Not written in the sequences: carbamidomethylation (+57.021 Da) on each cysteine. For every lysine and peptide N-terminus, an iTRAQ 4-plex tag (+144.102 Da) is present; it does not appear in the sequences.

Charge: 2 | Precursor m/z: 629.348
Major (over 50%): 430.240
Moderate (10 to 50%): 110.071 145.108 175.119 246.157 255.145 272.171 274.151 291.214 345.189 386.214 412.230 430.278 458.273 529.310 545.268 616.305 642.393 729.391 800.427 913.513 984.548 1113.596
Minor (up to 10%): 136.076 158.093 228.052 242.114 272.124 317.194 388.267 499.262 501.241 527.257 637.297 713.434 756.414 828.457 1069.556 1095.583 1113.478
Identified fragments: 175.119 -> y1 +R, 272.171 -> y2 +P, 430.240 -> y4 +GT, 545.268 -> y5 +N[Deamidated], 616.305 -> y6 +A, 729.391 -> y7 +L, 800.427 -> y8 +A, 913.513 -> y9 +L, 984.548 -> y10 +A, 274.151 -> b1 +E, 345.189 -> b2 +A, 458.273 -> b3 +L, 529.310 -> b4 +A, 642.393 -> b5 +L, 713.434 -> b6 +A, 828.457 -> b7 +N[Deamidated], 158.093 -> y1-NH3, 255.145 -> y2-NH3, 412.230 -> y4-H2O, 527.257 -> y5-H2O, 246.157 -> a1, 317.194 -> a2, 430.278 -> a3, 145.108 -> intact tag
Potential peptides:
* EALALAN[Deamidated]GTPR (prob. 0.99)
Modifications: deamidation on N7
Calculated monoisotopic mass: 1256.6847 Da
Backbone bonds with an ion: 9 of 10
From protein: Aldehyde dehydrogenase family 16 member A1 (Aldh16a1, Q571I9)
Residues: 414-424
Species: Mus musculus

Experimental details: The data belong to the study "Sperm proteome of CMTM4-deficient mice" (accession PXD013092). This one is from Mus musculus. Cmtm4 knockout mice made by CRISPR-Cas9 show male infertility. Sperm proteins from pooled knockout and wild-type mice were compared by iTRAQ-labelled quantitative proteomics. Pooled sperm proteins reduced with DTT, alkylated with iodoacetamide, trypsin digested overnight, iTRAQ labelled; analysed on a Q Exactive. Sample conditions: material: sperm; itraq mix: Cmtm4 knockout and wild type. The proteins underwent trypsin digestion. The spectra were recorded on Q Exactive.